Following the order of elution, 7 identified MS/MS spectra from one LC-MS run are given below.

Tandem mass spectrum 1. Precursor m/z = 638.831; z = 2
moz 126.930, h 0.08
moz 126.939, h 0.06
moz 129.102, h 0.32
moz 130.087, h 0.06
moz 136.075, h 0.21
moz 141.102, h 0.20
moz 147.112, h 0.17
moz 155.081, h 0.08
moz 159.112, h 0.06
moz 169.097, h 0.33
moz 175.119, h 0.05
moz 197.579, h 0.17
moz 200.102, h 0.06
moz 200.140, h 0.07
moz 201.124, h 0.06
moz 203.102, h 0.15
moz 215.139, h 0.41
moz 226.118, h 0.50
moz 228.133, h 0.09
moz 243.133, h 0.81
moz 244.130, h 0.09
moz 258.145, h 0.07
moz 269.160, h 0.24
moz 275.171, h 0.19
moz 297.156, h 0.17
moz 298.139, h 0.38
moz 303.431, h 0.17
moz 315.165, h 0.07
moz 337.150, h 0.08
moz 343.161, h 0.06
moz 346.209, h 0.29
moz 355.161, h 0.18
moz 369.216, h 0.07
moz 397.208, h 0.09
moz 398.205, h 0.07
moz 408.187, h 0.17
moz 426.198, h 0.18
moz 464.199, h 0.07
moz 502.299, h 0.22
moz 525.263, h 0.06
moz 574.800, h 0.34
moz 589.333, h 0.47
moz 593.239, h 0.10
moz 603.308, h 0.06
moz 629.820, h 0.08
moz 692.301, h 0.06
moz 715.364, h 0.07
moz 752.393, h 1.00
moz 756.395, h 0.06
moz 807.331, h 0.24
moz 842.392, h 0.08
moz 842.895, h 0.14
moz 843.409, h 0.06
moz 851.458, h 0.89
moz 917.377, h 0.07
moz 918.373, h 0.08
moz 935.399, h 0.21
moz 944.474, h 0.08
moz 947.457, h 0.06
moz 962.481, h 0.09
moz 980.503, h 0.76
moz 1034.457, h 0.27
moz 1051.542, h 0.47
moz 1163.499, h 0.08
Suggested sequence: AGPAEVYSGVAQK (confidence 99%)
Neutral mass: 1275.647 Da | Order not fixed by the main ion series: G9-V10
Interpreted peaks: y1-H2O at 129.102, y1-NH3 at 130.087, imm Y at 136.075, int. PA-CO at 141.102, y1 at 147.112, int. GP at 155.081, int. PA at 169.097, int. AQ at 200.102, b3 at 226.118, int. GVA at 228.133, int. SGV at 244.130, y2-NH3 at 258.145, a4 at 269.160, y2 at 275.171, b4 at 297.156, int. PAE at 298.139, int. SGVA at 315.165, y3 at 346.209, int. GPAE at 355.161, int. PAEV at 397.208, a5 at 398.205, b5-H2O at 408.187, b5 at 426.198, y5 at 502.299, b6 at 525.263, y11²⁺ at 574.800, y6 at 589.333, y12²⁺ at 603.308, p-H2O²⁺ at 629.820, y7 at 752.393, y8 at 851.458, y9 at 980.503, y10 at 1051.542

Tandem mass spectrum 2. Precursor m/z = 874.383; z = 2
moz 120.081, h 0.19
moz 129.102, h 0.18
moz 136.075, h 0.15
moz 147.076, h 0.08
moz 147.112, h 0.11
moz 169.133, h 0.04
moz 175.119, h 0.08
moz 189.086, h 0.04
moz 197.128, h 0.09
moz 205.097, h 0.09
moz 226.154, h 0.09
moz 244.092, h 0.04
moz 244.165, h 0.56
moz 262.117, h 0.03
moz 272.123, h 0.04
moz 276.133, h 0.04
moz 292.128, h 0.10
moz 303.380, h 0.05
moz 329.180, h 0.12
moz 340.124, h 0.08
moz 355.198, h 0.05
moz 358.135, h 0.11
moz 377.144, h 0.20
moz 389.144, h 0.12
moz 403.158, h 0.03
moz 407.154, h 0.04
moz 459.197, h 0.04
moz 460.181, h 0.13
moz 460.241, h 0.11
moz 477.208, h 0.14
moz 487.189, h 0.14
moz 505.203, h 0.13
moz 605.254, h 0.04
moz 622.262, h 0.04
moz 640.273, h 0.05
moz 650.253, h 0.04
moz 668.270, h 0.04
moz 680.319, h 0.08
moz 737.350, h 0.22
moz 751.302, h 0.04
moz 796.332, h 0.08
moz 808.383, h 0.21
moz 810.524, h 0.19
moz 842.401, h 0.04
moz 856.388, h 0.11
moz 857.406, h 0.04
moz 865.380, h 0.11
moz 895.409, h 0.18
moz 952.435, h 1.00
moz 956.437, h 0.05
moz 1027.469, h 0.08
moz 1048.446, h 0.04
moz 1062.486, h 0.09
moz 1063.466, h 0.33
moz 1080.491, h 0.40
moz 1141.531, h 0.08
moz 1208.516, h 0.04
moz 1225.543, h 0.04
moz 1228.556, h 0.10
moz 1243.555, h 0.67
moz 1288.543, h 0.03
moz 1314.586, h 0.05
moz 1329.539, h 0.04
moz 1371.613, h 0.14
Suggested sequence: FGGDGAYQGSAGGYSEPK (confidence 99%)
Neutral mass: 1746.751 Da | Order not fixed by the main ion series: F1-G2, G13-Y14, S15-E16
Interpreted peaks: imm F at 120.081, y1-H2O at 129.102, imm Y at 136.075, y1 at 147.112, b2 at 205.097, y2-H2O at 226.154, int. DGA at 244.092, y2 at 244.165, b3 at 262.117, int. YQ at 292.128, y3-H2O at 355.198, b4 at 377.144, int. DGAY at 407.154, y4 at 460.241, a6 at 477.208, b6-H2O at 487.189, b6 at 505.203, a7 at 640.273, b7-H2O at 650.253, b7 at 668.270, y6 at 680.319, y7 at 737.350, b8 at 796.332, y8 at 808.383, p-H2O²⁺ at 865.380, y9 at 895.409, y10 at 952.435, y11-H2O at 1062.486, y11-NH3 at 1063.466, y11 at 1080.491, y12-H2O at 1225.543, y12 at 1243.555, y13 at 1314.586, y14 at 1371.613

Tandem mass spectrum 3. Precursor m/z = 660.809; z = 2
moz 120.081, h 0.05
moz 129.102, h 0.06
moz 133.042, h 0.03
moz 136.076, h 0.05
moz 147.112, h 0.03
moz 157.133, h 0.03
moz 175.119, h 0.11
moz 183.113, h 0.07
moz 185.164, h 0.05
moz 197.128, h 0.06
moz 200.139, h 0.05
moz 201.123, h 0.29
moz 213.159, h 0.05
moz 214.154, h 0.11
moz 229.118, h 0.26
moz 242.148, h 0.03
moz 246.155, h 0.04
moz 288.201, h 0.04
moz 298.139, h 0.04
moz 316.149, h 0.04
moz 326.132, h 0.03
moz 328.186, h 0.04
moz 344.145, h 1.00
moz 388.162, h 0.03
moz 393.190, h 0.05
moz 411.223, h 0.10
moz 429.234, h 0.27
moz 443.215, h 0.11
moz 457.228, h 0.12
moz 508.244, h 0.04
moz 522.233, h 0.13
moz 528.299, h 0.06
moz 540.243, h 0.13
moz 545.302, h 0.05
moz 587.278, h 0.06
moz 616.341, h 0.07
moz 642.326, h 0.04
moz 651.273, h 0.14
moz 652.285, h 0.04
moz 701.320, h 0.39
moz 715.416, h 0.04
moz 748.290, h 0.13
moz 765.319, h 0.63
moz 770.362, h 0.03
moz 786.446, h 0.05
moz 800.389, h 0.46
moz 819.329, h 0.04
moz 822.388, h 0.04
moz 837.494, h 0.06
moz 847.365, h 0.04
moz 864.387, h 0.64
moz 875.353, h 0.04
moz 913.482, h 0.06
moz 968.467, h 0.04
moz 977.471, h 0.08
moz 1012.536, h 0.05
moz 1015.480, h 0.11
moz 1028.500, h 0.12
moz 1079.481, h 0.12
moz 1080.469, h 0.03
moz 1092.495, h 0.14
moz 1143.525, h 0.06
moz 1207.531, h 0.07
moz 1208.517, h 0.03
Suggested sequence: LDDIVNEEM[+15.9949]AR (confidence 99%)
Neutral mass: 1319.603 Da | Order not fixed by the main ion series: none
Interpreted peaks: y1 at 175.119, int. IV-CO at 185.164, a2 at 201.123, int. IV at 213.159, b2 at 229.118, y2 at 246.155, a3 at 316.149, b3-H2O at 326.132, int. DIV at 328.186, b3 at 344.145, y3 at 393.190, a4 at 429.234, int. DDIV at 443.215, b4 at 457.228, y4 at 522.233, y5-CH4SO at 587.278, y5 at 651.273, y6-CH4SO at 701.320, y6-NH3 at 748.290, y6 at 765.319, y7-CH4SO at 800.389, y7-NH3 at 847.365, y7 at 864.387, y8 at 977.471, y9-CH4SO at 1028.500, y9 at 1092.495, y10-CH4SO at 1143.525, y10 at 1207.531

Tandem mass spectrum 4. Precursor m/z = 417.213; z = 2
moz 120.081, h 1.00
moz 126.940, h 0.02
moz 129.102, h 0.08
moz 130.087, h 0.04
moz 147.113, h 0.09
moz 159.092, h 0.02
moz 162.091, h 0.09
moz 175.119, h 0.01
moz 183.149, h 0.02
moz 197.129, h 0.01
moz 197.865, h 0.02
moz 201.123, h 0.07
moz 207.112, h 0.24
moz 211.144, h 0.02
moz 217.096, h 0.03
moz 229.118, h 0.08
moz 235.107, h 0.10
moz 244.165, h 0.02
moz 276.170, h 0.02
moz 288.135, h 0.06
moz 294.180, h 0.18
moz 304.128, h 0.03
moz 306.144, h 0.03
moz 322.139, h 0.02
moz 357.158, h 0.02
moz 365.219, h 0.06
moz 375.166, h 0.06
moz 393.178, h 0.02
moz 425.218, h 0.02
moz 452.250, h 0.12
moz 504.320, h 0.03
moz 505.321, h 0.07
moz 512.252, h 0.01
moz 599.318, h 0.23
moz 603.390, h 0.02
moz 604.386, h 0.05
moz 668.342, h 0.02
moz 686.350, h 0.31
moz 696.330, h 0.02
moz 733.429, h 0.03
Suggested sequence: FSFSAFK (confidence 99%)
Neutral mass: 832.411 Da | Order not fixed by the main ion series: none
Interpreted peaks: imm F at 120.081, y1-H2O at 129.102, y1-NH3 at 130.087, y1 at 147.113, a2 at 207.112, b2-H2O at 217.096, b2 at 235.107, y2-H2O at 276.170, int. FSA-H2O at 288.135, y2 at 294.180, int. SFS-H2O at 304.128, int. FSA at 306.144, int. SFS at 322.139, y3 at 365.219, int. SFSA at 393.178, y4 at 452.250, y5 at 599.318, y6-H2O at 668.342, y6 at 686.350

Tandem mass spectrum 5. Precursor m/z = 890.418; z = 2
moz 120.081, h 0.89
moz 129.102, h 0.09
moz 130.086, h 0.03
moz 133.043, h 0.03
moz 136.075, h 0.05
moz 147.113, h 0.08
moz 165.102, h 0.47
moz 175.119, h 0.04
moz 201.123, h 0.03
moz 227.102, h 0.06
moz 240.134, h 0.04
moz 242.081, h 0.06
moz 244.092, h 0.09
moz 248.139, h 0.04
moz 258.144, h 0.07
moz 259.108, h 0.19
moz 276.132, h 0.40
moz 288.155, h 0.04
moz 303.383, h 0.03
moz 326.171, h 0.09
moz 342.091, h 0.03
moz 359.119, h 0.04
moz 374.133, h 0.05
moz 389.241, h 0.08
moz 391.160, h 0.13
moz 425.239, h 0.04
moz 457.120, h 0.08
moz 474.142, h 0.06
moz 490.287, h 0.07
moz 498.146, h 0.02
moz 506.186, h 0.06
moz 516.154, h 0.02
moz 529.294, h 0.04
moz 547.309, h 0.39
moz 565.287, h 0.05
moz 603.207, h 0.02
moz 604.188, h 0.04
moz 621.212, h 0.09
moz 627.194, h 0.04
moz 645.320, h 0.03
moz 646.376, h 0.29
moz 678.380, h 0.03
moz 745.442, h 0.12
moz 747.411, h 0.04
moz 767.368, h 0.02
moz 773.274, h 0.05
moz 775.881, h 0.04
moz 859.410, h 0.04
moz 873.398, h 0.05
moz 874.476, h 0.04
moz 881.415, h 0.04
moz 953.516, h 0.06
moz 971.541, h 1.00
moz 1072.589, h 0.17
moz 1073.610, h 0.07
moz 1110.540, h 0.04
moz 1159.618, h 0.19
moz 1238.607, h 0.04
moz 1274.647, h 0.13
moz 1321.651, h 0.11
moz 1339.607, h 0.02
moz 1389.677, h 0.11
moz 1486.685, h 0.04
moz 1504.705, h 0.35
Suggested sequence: FQDDDSTPEVVGTLEK (confidence 99%)
Neutral mass: 1778.821 Da | Order not fixed by the main ion series: F1-Q2, L14-E15
Interpreted peaks: imm F at 120.081, y1-H2O at 129.102, y1-NH3 at 130.086, y1 at 147.113, int. PE at 227.102, int. QD at 244.092, a2 at 248.139, y2-H2O at 258.144, b2-NH3 at 259.108, b2 at 276.132, int. PEV at 326.171, int. QDD at 359.119, b3-NH3 at 374.133, y3 at 389.241, b3 at 391.160, int. PEVV at 425.239, y4 at 490.287, b4 at 506.186, y5-H2O at 529.294, y5 at 547.309, b5-H2O at 603.207, b5-NH3 at 604.188, b5 at 621.212, y6 at 646.376, y7 at 745.442, y8 at 874.476, p-H2O²⁺ at 881.415, y9-H2O at 953.516, y9 at 971.541, y10 at 1072.589, y11 at 1159.618, y12 at 1274.647, y13 at 1389.677, b14-H2O at 1486.685

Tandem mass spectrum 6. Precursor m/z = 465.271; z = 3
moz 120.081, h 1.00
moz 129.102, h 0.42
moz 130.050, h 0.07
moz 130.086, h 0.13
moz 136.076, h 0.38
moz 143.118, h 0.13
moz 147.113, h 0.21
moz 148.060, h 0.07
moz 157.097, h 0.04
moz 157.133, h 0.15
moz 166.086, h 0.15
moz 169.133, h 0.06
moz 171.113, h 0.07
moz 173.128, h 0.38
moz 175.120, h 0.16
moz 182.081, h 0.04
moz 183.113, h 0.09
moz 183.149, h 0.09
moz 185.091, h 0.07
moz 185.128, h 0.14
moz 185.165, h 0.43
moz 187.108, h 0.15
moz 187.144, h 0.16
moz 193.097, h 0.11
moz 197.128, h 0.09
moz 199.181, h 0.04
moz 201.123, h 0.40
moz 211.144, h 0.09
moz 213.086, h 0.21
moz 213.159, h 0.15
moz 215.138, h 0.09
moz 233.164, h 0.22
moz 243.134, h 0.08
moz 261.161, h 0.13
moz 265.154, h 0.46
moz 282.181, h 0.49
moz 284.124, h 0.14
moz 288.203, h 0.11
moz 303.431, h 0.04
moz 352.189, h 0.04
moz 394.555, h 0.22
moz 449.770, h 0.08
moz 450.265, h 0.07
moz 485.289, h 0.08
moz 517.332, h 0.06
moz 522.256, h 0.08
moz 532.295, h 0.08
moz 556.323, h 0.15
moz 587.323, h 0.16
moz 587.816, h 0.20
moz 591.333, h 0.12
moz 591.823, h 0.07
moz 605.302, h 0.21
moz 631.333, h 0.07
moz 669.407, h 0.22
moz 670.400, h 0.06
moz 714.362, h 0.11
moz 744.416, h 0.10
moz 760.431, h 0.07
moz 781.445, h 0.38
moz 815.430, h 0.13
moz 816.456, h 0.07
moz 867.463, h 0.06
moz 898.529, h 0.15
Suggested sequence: IVPDAPNGIKLEK (confidence 90%)
Neutral mass: 1392.791 Da | Order not fixed by the main ion series: I1-V2, P3-D4, P6-I9, K10-E12
Interpreted peaks: y1-H2O at 129.102, y1-NH3 at 130.086, y1 at 147.113, a2 at 185.165, b2 at 213.159, y11³⁺ at 394.555, y8²⁺ at 449.770, y9²⁺ at 485.289, y4 at 517.332, y11²⁺ at 591.333, y8 at 898.529

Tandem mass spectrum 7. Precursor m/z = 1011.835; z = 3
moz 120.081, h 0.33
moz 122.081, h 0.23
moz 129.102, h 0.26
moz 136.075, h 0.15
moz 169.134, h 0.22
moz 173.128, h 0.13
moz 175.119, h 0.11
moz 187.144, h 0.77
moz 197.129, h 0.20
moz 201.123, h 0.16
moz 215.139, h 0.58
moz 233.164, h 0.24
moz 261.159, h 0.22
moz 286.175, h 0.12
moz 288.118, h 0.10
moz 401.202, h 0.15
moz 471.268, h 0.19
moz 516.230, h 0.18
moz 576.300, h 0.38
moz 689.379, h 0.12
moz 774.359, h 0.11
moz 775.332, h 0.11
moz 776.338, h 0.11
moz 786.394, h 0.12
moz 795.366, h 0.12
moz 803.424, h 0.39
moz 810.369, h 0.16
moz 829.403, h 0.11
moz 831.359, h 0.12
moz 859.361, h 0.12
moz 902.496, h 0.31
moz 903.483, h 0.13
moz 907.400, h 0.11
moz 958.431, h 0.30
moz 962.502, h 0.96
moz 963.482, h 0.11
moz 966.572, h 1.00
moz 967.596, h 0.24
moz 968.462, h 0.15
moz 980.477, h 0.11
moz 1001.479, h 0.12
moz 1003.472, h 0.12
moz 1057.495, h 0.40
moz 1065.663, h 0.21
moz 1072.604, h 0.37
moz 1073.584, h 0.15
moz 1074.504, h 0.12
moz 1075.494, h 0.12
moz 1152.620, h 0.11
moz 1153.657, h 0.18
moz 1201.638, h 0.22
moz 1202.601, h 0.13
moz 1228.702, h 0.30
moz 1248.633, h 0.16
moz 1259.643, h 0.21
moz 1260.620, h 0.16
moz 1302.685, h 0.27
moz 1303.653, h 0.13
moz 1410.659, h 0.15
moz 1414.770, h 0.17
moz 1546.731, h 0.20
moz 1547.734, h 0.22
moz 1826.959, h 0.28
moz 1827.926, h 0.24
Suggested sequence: TLADDPAM[+15.9949]SGDKSLAEITEGLVNLKESNV (confidence 90%)
Neutral mass: 3032.483 Da | Order not fixed by the main ion series: T1-L2, P6-M8, S9-I17, G20-L21, K25-V29
Interpreted peaks: a2 at 187.144, b2-H2O at 197.129, b2 at 215.139, b3 at 286.175, int. TEG at 288.118, b4 at 401.202, b5 at 516.230, y5 at 576.300, y6 at 689.379, y7-NH3 at 786.394, y7 at 803.424, b8 at 831.359, y8 at 902.496, b21-H2O²⁺ at 1057.495, y10 at 1072.604, y11 at 1201.638, y23-NH3²⁺ at 1202.601, y24²⁺ at 1259.643, y12 at 1302.685

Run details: Proteolytic enzyme: trypsin. The technique used to fragment the peptides was HCD.